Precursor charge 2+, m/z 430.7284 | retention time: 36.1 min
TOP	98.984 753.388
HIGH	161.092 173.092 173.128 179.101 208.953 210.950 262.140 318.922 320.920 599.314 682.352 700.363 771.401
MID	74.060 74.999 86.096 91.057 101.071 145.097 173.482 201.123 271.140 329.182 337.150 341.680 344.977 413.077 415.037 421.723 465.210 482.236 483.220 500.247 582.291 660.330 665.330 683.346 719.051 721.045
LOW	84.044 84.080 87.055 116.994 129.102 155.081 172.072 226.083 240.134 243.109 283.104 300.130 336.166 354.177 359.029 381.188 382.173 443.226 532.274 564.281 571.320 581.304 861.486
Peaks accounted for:
161.092,y2 +AA
262.140,y3 +T
532.274,y6 +NGV
660.330,y7 +Q
201.123,b2 +SL
329.182,b3 +Q
443.226,b4 +N
500.247,b5 +G
599.314,b6 +V
700.363,b7 +T
771.401,b8 +A
482.236,b5-18
483.220,b5-17
581.304,b6-18
582.291,b6-17
682.352,b7-18
753.388,b8-18
173.128,a2
571.320,a6
421.723,precursor-18^2
145.097,int(TA-28)
155.081,int(TA-18)
172.072,int(NG)
173.092,int(TA)
243.109,int(QN)
271.140,int(NGV)
300.130,int(QNG)
74.060,immonium T
84.044,immonium Q-17
86.096,immonium L/I
87.055,immonium N
101.071,immonium Q
Top candidate: SLQNGVTAA, 99%
Mods: none
Mass error: +2.7 ppm
Matched intensity: 50%
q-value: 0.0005
Protein: Regulator of nonsense transcripts 1 (UPF1, Q92900)
Organism: Homo sapiens
Observed mass: 859.442 Da

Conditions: Sample organism: Homo sapiens. Experimental condition: run type: fraction series; strain: SK-N-MC expressing HLA-A*02:01; material: cells; health: Ewing sarcoma; treatment: untreated; extract: HLA class I peptides (bb7.2 immunoprecipitation); fraction: 9. Digestion enzyme: none used. The data come from Orbitrap Fusion.